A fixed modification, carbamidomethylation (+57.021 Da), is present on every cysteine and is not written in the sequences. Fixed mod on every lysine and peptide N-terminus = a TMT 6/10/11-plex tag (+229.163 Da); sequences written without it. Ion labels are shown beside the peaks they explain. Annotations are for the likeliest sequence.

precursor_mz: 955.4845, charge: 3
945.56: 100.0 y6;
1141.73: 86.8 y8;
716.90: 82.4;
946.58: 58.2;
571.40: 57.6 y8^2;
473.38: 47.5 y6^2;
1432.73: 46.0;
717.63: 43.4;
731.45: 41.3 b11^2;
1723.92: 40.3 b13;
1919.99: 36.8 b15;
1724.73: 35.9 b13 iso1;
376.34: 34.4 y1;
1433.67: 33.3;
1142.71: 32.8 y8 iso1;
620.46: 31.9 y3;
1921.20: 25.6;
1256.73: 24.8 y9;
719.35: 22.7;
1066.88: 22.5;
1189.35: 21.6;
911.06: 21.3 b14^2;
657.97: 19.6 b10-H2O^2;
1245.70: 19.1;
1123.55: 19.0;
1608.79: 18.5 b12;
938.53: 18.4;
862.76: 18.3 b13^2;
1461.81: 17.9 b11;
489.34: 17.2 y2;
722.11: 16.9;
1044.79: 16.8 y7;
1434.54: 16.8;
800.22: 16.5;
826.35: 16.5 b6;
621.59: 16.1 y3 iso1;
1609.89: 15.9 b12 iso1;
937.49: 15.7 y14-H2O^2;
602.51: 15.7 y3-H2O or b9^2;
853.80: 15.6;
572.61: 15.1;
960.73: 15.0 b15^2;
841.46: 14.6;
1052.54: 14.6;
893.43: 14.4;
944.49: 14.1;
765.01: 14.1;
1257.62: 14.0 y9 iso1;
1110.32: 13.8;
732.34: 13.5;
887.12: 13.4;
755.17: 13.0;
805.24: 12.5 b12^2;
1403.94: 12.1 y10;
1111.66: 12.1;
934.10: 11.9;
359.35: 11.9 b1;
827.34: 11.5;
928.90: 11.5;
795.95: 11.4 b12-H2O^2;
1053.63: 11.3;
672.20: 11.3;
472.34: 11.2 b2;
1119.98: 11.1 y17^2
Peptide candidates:
1. ELGPEAM[Oxidation]ETEEFDPVPEVMIK [0.99]
Modified residues: oxidation on M7
Elemental formula: C121[13C]8H204N24[15N]2O42S2
Intensity explained: 56%
Source protein: Cell division control protein 48 E (PAPYR_6990, A0ABQ8UE22)
Protein positions: 778-798
Taxon: Paratrimastix pyriformis
Order taken from the database: G3-P4, E5-A6, M7-E11, P16-V18

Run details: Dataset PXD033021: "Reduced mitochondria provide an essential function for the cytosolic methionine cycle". Origin (species): Paratrimastix pyriformis. Recorded for this sample: material: cells; tmt channels: differential centrifugation subcellular fractions (LOPIT). Enzymatic digestion was performed using trypsin. Acquisition: CID on Orbitrap Fusion. Expect fragment mass errors of up to 0.5 m/z.